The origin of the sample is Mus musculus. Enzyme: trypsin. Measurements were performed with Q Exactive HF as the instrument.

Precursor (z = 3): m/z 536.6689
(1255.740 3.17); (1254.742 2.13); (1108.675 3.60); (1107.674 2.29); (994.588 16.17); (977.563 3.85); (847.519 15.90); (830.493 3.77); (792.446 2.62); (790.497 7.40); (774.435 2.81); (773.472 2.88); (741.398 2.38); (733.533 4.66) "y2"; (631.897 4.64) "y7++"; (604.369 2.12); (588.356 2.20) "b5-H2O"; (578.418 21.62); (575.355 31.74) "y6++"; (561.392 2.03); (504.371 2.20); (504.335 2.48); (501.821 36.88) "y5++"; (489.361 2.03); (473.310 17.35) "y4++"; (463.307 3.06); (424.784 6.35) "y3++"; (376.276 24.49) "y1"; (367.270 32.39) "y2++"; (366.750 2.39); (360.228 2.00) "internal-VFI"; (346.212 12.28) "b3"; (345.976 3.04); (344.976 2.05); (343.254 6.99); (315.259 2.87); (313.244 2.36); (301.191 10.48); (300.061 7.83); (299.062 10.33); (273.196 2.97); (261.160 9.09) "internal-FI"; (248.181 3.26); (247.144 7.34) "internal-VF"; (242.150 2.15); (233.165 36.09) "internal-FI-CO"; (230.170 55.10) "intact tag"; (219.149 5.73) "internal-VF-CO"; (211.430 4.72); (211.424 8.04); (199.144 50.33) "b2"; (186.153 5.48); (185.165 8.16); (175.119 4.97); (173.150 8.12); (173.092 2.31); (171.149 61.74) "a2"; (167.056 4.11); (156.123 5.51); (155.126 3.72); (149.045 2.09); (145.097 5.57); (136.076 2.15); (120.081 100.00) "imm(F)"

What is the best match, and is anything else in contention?
VVFIFGPDK(tmt)K(tmt)
Match confidence: 99%

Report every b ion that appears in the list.
b2 and b3.

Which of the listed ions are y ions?
y1, y2, y3, y4, y5, y6 and y7.

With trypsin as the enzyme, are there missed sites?
1 found, after K9.